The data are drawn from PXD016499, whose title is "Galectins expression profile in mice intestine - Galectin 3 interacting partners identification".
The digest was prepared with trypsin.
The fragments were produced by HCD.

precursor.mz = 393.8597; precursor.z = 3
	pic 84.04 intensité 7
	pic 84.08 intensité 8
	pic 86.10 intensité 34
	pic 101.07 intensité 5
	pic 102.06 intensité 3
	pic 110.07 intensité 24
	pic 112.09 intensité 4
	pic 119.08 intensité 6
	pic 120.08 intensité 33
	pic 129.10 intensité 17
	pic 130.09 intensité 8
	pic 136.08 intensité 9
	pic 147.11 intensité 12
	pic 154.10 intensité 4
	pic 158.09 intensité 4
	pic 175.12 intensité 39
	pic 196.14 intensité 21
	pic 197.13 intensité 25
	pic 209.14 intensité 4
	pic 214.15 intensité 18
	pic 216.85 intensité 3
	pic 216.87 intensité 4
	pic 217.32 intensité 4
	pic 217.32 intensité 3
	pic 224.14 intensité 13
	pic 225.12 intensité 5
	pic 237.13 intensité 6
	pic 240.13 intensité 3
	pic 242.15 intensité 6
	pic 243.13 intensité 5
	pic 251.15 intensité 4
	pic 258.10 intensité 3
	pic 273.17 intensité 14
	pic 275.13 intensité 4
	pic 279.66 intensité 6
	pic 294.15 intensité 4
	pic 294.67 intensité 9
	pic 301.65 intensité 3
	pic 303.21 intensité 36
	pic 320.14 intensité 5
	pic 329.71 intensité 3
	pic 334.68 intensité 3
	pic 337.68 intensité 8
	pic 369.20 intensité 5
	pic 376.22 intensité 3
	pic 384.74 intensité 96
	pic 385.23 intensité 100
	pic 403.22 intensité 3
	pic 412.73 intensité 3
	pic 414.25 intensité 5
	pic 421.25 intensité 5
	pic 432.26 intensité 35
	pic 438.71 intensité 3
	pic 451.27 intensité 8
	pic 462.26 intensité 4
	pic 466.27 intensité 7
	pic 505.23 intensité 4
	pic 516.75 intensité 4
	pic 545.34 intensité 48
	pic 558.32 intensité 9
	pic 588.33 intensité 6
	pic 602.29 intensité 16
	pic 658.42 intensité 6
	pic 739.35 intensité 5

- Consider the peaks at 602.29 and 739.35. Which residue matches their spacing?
  The peaks are 137.06 apart, matching histidine (H) with residue mass 137.06.

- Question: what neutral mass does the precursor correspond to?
  The m/z less the proton mass (1.00728), all multiplied by 3, is 1178.557 Da.

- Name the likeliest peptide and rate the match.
  1) FGVHHPSQDR - 0.99

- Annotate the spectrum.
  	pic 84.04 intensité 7 Q-NH3 immonium
	pic 84.08 intensité 8 ?
	pic 86.10 intensité 34 ?
	pic 101.07 intensité 5 Q immonium
	pic 102.06 intensité 3 ?
	pic 110.07 intensité 24 H immonium
	pic 112.09 intensité 4 R-NH3 immonium
	pic 119.08 intensité 6 ?
	pic 120.08 intensité 33 F immonium
	pic 129.10 intensité 17 ?
	pic 130.09 intensité 8 ?
	pic 136.08 intensité 9 ?
	pic 147.11 intensité 12 ?
	pic 154.10 intensité 4 ?
	pic 158.09 intensité 4 y1-NH3
	pic 175.12 intensité 39 y1
	pic 196.14 intensité 21 ?
	pic 197.13 intensité 25 ?
	pic 209.14 intensité 4 ?
	pic 214.15 intensité 18 ?
	pic 216.85 intensité 3 ?
	pic 216.87 intensité 4 ?
	pic 217.32 intensité 4 ?
	pic 217.32 intensité 3 ?
	pic 224.14 intensité 13 ?
	pic 225.12 intensité 5 ?
	pic 237.13 intensité 6 ?
	pic 240.13 intensité 3 ?
	pic 242.15 intensité 6 ?
	pic 243.13 intensité 5 ?
	pic 251.15 intensité 4 ?
	pic 258.10 intensité 3 ?
	pic 273.17 intensité 14 ?
	pic 275.13 intensité 4 ?
	pic 279.66 intensité 6 ?
	pic 294.15 intensité 4 ?
	pic 294.67 intensité 9 ?
	pic 301.65 intensité 3 y5 2+
	pic 303.21 intensité 36 ?
	pic 320.14 intensité 5 ?
	pic 329.71 intensité 3 ?
	pic 334.68 intensité 3 ?
	pic 337.68 intensité 8 ?
	pic 369.20 intensité 5 ?
	pic 376.22 intensité 3 ?
	pic 384.74 intensité 96 ?
	pic 385.23 intensité 100 ?
	pic 403.22 intensité 3 ?
	pic 412.73 intensité 3 ?
	pic 414.25 intensité 5 ?
	pic 421.25 intensité 5 ?
	pic 432.26 intensité 35 ?
	pic 438.71 intensité 3 y7 2+
	pic 451.27 intensité 8 ?
	pic 462.26 intensité 4 ?
	pic 466.27 intensité 7 ?
	pic 505.23 intensité 4 y4
	pic 516.75 intensité 4 y9 2+
	pic 545.34 intensité 48 ?
	pic 558.32 intensité 9 ?
	pic 588.33 intensité 6 ?
	pic 602.29 intensité 16 y5
	pic 658.42 intensité 6 ?
	pic 739.35 intensité 5 y6